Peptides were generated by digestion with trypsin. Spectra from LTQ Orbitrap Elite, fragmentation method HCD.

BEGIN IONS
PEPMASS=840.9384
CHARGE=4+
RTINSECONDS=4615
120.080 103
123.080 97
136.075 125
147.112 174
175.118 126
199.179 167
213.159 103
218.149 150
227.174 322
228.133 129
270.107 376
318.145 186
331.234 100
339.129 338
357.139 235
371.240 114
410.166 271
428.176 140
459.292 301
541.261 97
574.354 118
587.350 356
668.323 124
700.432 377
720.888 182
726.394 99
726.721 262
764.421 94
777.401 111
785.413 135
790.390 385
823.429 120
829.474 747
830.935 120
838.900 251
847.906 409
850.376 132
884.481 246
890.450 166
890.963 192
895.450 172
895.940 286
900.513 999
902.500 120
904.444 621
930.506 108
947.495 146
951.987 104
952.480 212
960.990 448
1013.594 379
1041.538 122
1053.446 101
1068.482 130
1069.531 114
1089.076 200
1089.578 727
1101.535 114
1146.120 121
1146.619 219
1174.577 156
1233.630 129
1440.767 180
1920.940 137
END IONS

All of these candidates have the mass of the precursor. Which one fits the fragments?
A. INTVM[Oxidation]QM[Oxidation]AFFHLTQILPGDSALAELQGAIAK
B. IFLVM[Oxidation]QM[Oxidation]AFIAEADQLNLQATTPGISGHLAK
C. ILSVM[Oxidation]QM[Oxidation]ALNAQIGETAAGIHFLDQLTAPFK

INTVM[Oxidation]QM[Oxidation]AFFHLTQILPGDSALAELQGAIAK, option A. The number of matched b and y ions is 18 for A, 5 for B and 2 for C.

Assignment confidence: confident, 99%
Fragment assignments: immonium F (120.080), y1 (147.112), int(IL-CO) (199.179), y2 (218.149), int(IL) (227.174), b2 (228.133), int(PGD) (270.107), y3 (331.234), int(PGDS) (357.139), int(PGDSA) (428.176), y5 (459.292), int(PGDSAL) (541.261), y6 (587.350), y7 (700.432), y15++ (720.888), y8 (829.474), b14-H2O++ (838.900), b14++ (847.906), b7 (850.376), b15-H2O++ (895.450), b15-NH3++ (895.940), y9 (900.513), b15++ (904.444), b16-H2O++ (951.987), b16-NH3++ (952.480), b16++ (960.990), y10 (1013.594), b9 (1068.482), b21++ (1174.577), y15 (1440.767)